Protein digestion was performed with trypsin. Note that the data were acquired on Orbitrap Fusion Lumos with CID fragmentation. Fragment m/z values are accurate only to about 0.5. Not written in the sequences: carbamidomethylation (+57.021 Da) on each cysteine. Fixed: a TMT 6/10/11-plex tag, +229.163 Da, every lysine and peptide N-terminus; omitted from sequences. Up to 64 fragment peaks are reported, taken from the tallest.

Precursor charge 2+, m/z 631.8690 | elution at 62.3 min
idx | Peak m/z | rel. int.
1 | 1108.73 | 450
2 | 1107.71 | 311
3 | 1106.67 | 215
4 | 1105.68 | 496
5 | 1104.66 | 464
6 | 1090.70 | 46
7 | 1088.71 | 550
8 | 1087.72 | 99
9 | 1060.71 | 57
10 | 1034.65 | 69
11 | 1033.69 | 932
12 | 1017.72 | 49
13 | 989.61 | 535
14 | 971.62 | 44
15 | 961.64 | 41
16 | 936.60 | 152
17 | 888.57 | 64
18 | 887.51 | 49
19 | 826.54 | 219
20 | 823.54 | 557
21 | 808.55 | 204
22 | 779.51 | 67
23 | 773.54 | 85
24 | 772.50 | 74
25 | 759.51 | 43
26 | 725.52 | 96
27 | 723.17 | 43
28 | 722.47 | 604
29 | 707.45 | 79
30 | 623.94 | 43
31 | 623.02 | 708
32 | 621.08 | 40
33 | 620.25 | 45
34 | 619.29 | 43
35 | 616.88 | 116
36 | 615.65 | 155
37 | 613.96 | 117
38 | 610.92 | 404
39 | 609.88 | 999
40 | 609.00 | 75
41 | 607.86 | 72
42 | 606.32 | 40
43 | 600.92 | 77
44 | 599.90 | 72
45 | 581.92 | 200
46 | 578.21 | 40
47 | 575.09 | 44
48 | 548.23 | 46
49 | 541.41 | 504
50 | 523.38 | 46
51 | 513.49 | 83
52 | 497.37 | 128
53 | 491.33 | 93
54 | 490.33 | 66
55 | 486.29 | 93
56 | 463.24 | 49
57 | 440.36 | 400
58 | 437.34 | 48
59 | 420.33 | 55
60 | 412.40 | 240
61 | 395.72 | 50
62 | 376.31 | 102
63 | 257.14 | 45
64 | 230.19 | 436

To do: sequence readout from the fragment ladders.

The 2+ precursor ion, m/z 631.8690, has neutral mass 1261.723 Da.

y series, reading in from the C-terminus, initial value water plus a proton (19.018):
y ion 437.34: +418.32 = a stretch of undetermined residues
y ion 722.47: +285.13 = a gap consistent with E + R, or V + W
y ion 823.54: +101.07 = T
y ion 936.60: +113.06 = L/I
MH+ - last y ion: 326.13 = P with the terminal +229.16

b ladder from the N-terminus, baseline proton = 1.007:
b2 440.36: +439.35 = a gap consistent with L/I + P, after taking off the terminal +229.16
b3 541.41: +101.05 = T
b5 725.52: +184.11 = a gap consistent with A + L/I, or P + S
b6 826.54: +101.02 = T
b7 989.61: +163.07 = Y
b8 1088.71: +99.10 = V
Step from the final b ion to the whole peptide (MH+ - H2O): 156.01 = R

Putting the steps together: PLT(184.11 Da)TYVR. This is not a full sequence. L is written for L/I.

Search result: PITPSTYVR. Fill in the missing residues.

Gap 184.11 -> PS (184.085)
Calculated mass 1261.723 Da; observed 1261.723 Da.

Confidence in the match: 0.99
Annotation: 257.14 (y2-NH3) | 412.40 (a2) | 420.33 (y3-NH3) | 437.34 (y3) | 440.36 (b2) | 513.49 (a3) | 523.38 (b3-H2O) | 541.41 (b3) | 623.02 (parent-H2O^2) | 707.45 (b5-H2O) | 722.47 (y6) | 725.52 (b5) | 808.55 (b6-H2O) | 823.54 (y7) | 826.54 (b6) | 936.60 (y8) | 961.64 (a7) | 971.62 (b7-H2O) | 989.61 (b7) | 1060.71 (a8) | 1088.71 (b8)